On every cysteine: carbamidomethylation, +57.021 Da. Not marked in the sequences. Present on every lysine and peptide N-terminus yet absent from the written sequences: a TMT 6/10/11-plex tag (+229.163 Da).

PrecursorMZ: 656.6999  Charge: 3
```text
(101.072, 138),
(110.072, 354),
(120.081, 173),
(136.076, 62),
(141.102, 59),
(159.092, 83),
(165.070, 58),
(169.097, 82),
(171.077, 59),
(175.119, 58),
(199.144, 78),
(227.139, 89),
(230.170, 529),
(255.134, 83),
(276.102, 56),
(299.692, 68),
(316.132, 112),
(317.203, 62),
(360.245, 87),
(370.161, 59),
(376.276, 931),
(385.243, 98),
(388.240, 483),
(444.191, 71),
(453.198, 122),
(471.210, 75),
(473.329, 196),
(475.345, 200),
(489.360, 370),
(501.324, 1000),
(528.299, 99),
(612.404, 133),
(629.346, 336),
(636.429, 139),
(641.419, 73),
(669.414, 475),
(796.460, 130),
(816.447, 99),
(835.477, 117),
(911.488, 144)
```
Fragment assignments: 376.276 y(1) +K; 489.360 y(2) +I; 636.429 y(3) +F; 796.460 y(4) +C; 911.488 y(5) +D; 317.203 b(1) +S; 388.240 b(2) +A; 501.324 b(3) +I; 669.414 b(5) +PA; 816.447 b(6) +M(ox); 360.245 a(2); 473.329 a(3); 641.419 a(5); 141.102 PA-CO internal; 169.097 PA internal; 276.102 M(ox)Q internal; 316.132 PAM(ox) internal; 444.191 PAM(ox)Q internal; 101.072 imm(Q); 120.081 imm(F); 230.170 cleaved tag
ID: SAIPAM(ox)QLDCFIK [almost certain, 99%]
Formula: C82[13C]8H148N18[15N]2O24S2; Source protein: Peflin (Pef1, Q8BFY6); Location: 224-236; Species: Mus musculus; Stretches of unproven order: P4-A5, Q7-L8

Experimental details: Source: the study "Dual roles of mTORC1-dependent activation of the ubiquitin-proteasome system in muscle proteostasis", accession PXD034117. In terms of species, the sample is from Mus musculus. Sample details: material: skeletal muscle. The proteins had been digested by trypsin. Spectra were acquired on Q Exactive HF.